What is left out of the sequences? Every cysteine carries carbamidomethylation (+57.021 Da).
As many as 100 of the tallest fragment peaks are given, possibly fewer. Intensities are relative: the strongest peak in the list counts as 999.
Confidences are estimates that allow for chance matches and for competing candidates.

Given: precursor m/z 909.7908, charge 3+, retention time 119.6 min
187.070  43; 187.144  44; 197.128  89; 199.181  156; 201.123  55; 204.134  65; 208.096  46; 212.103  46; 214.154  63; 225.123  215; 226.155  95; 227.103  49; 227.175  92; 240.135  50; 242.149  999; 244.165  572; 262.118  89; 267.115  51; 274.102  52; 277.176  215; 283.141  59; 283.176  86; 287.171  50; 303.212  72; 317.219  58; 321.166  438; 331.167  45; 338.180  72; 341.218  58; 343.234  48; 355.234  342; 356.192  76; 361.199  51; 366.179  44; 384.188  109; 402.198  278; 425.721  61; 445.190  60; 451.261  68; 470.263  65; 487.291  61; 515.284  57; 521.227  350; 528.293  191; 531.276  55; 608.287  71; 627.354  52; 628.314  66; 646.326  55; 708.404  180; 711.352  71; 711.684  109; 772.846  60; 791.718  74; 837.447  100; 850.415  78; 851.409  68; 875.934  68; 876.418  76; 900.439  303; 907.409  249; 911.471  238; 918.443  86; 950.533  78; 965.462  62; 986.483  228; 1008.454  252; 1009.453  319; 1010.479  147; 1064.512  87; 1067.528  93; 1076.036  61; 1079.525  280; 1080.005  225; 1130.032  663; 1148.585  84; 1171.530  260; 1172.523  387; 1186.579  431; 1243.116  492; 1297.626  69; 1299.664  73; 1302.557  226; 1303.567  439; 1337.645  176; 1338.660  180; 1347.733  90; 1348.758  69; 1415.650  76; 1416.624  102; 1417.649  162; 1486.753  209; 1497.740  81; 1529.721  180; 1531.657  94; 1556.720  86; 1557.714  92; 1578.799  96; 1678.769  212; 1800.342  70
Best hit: LQLLTGEHRPEDEEELEKELYR via the M+1 peak (probable, 90%)
PTMs: none
Elemental formula: C118H188N32O42
Monoisotopic mass: 2725.3559 Da
Explained intensity: 32%
Source protein: Metaxin-1 (MTX1, Q13505)
Location: 300-321
Organism: Homo sapiens
Neutral mass: 2726.351 Da (M+1 peak)
Order not fixed by the main ion series: L1-Q2, G6-E7, H8-R9, P10-D12, K18-E19, Y21-R22
Peak labels: y2 at 338.180, y3 at 451.261, y5 at 708.404, y6 at 837.447, y7 at 950.533, y10 at 1337.645, y13 at 1678.769, y15^2 at 986.483, y17^2 at 1079.525, y18^2 at 1130.032, y19^2 at 1186.579, y20^2 at 1243.116, b2 at 242.149, b3 at 355.234, y8-18^2 at 531.276, b2-17 at 225.123, a2 at 214.154, y10 13C at 1338.660

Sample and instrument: This sample is of Homo sapiens origin. The sample: material: colon mucosa biopsy; clinical group: rheumatoid arthritis, gastrointestinal healthy; method: label-free LC-MS/MS, Q Exactive Plus, positive DDA. Digestion enzyme: trypsin. Fragmentation technique: HCD.